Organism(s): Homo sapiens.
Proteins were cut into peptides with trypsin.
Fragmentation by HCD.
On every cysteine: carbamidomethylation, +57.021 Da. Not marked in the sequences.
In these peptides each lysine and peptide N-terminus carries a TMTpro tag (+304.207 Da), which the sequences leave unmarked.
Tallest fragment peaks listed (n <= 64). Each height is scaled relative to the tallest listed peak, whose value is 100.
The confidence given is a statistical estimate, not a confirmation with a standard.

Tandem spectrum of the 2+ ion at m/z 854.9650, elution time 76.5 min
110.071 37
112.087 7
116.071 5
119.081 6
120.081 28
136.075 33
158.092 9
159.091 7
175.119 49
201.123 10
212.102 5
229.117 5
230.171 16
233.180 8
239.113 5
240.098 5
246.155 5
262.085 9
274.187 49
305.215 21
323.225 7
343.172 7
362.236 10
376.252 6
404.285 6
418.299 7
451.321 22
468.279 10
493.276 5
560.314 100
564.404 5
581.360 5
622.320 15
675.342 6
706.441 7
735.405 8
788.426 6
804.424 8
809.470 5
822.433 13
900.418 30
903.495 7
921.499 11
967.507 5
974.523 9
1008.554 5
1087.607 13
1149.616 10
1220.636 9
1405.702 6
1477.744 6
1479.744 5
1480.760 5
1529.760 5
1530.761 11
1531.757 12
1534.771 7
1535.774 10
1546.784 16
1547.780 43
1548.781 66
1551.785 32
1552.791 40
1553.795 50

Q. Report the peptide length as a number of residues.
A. 13 residues in total.

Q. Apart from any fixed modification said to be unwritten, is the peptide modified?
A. No.

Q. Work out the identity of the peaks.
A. y5 = 560.314 | y1 = 175.119 | whole tag = 305.215 | b3 = 622.320 | y10 = 1087.607 | b5 = 822.433 | b6 = 921.499 | b1 = 362.236 | b8 = 1149.616 | y9 = 974.523 | y1-NH3 = 158.092 | b4 = 735.405 | b5-H2O = 804.424 | y3-NH3 = 343.172 | imm. R-NH3 = 112.087 | b6-H2O = 903.495 | y6 = 675.342 | y7 = 788.426 | y2 = 246.155 | b2 = 493.276

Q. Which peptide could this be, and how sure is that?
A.
  GMELSVLDSLNAR (confidence 0.99)

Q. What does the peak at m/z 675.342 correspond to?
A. The ion at m/z 675.342 is y6, corresponding to the last 6 residues (DSLNAR), charge 1+.

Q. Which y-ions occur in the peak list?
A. y1, y2, y5, y6, y7, y9 and y10.

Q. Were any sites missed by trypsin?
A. None were missed.

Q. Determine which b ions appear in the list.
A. b1, b2, b3, b4, b5, b6 and b8.